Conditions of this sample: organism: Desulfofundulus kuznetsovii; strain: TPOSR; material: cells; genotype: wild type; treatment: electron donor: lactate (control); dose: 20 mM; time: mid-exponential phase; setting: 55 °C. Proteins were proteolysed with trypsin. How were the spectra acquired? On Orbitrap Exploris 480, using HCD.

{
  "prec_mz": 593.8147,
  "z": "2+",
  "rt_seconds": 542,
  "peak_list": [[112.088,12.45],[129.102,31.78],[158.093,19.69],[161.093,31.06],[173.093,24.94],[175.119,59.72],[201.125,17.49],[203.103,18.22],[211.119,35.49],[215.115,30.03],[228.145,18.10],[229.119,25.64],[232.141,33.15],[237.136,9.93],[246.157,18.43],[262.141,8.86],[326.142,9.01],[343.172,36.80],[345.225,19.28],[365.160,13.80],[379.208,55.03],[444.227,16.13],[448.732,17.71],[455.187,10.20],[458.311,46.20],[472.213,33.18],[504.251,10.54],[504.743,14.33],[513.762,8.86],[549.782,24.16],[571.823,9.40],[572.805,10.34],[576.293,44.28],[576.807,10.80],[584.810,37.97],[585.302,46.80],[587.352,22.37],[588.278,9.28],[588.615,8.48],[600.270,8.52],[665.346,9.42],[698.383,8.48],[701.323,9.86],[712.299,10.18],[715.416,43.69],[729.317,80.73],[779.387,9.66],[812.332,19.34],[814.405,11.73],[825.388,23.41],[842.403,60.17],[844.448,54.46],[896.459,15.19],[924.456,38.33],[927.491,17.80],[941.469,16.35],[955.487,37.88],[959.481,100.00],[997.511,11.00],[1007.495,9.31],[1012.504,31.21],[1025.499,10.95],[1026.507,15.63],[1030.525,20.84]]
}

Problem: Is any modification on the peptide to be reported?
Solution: No modification to report.

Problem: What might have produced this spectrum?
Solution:
* ARDEQELIGR | confident

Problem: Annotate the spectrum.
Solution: immonium R-NH3 = 112.088 | y1-NH3 = 158.093 | y1 = 175.119 | b2-NH3 = 211.119 | y2-NH3 = 215.115 | b2 = 228.145 | y2 = 232.141 | b3-NH3 = 326.142 | b3 = 343.172 | y3 = 345.225 | b6^2+ = 365.160 | b4-NH3 = 455.187 | y4 = 458.311 | b4 = 472.213 | y9-NH3^2+ = 549.782 | prec-H2O^2+ = 584.810 | prec-NH3^2+ = 585.302 | y5 = 587.352 | b5 = 600.270 | y6-NH3 = 698.383 | a6 = 701.323 | b6-NH3 = 712.299 | y6 = 715.416 | b6 = 729.317 | a7 = 814.405 | b7 = 842.403 | y7 = 844.448 | a8 = 927.491 | y8-H2O = 941.469 | b8 = 955.487 | y8 = 959.481 | b9 = 1012.504

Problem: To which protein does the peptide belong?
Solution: Predicted thioesterase (SAMN02745218_00085, A0A1M4SCR7, Desulfofundulus australicus), residues 100 to 109; the same sequence is also encoded elsewhere (other genes: 1).